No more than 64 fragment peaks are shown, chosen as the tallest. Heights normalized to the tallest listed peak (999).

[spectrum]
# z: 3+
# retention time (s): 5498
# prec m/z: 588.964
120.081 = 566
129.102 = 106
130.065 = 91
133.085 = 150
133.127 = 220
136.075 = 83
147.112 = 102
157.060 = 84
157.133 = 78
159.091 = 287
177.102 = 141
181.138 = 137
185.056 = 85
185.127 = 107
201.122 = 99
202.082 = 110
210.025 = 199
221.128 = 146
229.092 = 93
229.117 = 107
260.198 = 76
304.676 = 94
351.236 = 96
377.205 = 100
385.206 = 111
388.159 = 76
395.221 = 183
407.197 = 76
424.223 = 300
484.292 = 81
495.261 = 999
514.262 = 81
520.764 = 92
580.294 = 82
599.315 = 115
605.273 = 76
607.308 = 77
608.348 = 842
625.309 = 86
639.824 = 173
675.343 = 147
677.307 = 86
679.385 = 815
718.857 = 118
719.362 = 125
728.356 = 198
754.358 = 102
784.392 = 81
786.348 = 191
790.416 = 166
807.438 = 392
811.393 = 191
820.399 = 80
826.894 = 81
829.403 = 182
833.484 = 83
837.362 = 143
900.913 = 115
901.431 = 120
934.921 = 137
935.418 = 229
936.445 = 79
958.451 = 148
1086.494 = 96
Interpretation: GFK(+4)FDETEQALANER(+6) - 0.99
Formula: C70[13C]6H111[2H]4N21O27 | Cleavages seen: 10 of 14 | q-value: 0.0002 | Protein: Probable ATP-dependent RNA helicase DDX46 (DDX46, Q7L014) | Organism: Homo sapiens
Assignments:
mz,ion
181.138,y1 +R(+6)
424.223,y3 +NE
495.261,y4 +A
608.348,y5 +L
304.676,y5^2
679.385,y6 +A
807.438,y7 +Q
484.292,b4
599.315,b5 +D
728.356,b6 +E
829.403,b7 +T
958.451,b8 +E
1086.494,b9 +Q
407.197,y3-NH3
790.416,y7-NH3
395.221,y7-H2O^2
811.393,b7-H2O
719.362,b13-H2O^2
177.102,a2
157.133,int(AL-CO)
185.127,int(AL)
120.081,immonium F

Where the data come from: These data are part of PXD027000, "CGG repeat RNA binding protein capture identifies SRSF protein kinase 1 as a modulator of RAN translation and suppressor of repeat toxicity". Species: Homo sapiens. Sample conditions: strain: HEK293T; material: cells; extract: FLAG pull-down of PP7-tagged RNA. Protease used: trypsin. Instrument: Orbitrap Fusion; fragmentation: HCD.